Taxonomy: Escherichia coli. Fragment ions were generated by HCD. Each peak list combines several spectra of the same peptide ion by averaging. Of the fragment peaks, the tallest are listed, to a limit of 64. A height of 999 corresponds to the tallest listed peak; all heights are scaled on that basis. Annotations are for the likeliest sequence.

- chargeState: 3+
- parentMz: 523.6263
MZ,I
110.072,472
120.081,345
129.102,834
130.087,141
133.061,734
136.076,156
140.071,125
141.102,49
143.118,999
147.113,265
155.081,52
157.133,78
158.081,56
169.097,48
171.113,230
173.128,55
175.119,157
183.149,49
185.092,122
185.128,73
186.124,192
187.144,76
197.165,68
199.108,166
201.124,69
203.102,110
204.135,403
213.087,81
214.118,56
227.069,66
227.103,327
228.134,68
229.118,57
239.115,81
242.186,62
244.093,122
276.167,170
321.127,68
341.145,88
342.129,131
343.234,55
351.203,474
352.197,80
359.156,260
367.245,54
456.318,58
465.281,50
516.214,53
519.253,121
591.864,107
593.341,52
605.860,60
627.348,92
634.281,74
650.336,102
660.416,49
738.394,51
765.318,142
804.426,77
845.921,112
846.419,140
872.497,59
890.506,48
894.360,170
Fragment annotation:
133.061 → y(1) +N
359.156 → y(3) +PE
242.186 → b(2) +KI
343.234 → b(3) +T
456.318 → b(4) +L
605.860 → b(11)(2+)
244.093 → y(2)-H2O
341.145 → y(3)-H2O
342.129 → y(3)-NH3
Best candidate: KITLQN(+0.98)GKLNVPEN, 0.75; or KITLQNGKLN(+0.98)VPEN, 0.15
Same sequence; the site is what is uncertain.